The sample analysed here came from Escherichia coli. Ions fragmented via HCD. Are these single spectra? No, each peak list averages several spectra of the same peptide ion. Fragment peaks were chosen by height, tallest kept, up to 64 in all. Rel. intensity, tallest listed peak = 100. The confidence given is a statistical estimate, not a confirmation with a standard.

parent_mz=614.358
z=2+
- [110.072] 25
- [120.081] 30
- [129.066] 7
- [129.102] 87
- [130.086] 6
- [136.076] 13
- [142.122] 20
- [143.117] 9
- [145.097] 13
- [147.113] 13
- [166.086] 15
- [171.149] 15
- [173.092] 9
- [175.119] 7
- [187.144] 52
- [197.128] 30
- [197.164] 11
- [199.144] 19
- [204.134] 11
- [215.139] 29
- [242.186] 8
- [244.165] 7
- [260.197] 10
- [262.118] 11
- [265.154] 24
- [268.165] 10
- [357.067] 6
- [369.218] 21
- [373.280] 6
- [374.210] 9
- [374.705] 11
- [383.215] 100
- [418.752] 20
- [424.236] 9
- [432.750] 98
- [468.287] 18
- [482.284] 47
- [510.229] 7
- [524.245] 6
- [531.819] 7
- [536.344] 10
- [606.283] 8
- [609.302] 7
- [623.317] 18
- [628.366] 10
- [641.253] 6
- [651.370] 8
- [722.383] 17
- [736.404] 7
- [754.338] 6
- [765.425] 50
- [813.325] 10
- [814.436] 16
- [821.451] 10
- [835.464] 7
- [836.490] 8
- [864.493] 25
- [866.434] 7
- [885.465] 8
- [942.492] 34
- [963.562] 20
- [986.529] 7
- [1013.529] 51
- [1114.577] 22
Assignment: KILDASHVVVF (secure)
Formula: C58H94N14O15 | Monoisotopic mass: 1226.7023 Da | Order taken from the database: K1-I2, L3-S6
Assigned peaks:
110.072: imm. H
120.081: imm. F
166.086: y1
171.149: internal VV-CO
199.144: internal VV
242.186: b2
265.154: y2
374.210: b7-H2O(2+)
374.705: b7-NH3(2+)
383.215: b7(2+)
424.236: b8-NH3(2+)
432.750: b8(2+)
482.284: b9(2+)
531.819: b10(2+)
628.366: b6
765.425: b7
836.490: a8
864.493: b8
963.562: b9
986.529: y9